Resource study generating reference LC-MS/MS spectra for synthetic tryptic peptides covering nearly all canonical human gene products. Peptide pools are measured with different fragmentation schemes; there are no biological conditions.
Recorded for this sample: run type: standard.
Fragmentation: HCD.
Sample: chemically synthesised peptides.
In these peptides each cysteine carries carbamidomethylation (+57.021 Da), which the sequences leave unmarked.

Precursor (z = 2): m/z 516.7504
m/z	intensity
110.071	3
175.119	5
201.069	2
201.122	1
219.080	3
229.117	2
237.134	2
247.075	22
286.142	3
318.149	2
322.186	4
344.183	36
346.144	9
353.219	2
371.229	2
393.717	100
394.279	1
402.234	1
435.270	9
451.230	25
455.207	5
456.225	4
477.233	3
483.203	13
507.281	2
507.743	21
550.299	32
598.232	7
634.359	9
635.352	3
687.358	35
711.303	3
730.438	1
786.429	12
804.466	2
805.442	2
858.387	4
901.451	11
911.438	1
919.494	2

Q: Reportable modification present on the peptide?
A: The answer is no.

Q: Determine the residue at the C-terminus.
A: Arginine, written R.

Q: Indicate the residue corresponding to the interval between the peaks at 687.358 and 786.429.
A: The gap equals 99.071 and corresponds to valine (V), which has a residue mass of 99.068.

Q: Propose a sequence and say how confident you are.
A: {"MDVHDLFR": 0.99}

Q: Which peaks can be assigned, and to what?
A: 110.071: imm. H; 175.119: y1; 201.122: int DL-CO; 219.080: a2; 229.117: int DL; 237.134: int VH; 247.075: b2; 318.149: a3; 322.186: y2; 344.183: y5^2; 346.144: b3; 393.717: y6^2; 435.270: y3; 451.230: y7^2; 455.207: a4; 483.203: b4; 507.743: precursor-H2O^2; 550.299: y4; 598.232: b5; 687.358: y5; 786.429: y6; 858.387: b7; 901.451: y7

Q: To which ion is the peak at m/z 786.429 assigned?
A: Ion y6 is the peak at m/z 786.429: the last 6 residues (VHDLFR), charge 1+.